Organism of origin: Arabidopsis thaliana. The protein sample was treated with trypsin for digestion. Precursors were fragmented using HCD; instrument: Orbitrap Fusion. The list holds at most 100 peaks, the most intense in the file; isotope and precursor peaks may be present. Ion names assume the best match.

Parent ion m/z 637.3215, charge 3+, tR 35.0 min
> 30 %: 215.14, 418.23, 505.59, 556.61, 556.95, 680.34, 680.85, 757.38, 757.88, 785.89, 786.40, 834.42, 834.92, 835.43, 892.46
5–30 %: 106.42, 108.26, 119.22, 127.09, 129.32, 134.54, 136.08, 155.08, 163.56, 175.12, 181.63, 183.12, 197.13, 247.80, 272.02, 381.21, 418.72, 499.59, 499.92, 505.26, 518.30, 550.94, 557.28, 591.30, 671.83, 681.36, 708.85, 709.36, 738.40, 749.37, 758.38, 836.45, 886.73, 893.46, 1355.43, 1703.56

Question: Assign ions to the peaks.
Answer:
175.12,y1
518.30,y4
418.23,y7++
892.46,y8
680.34,y13++
708.85,y14++
757.38,y15++
785.89,y16++
834.42,y17++
556.61,y17+++
671.83,y13-NH3++
215.14,a2
136.08,immonium Y
556.95,y17+++ iso1
557.28,y17+++ iso2
680.85,y13++ iso1
709.36,y14++ iso1
757.88,y15++ iso1
786.40,y16++ iso1
834.92,y17++ iso1
893.46,y8 iso1

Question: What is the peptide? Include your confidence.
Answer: ELPGPGPGQGQGPGYTNKR, 99%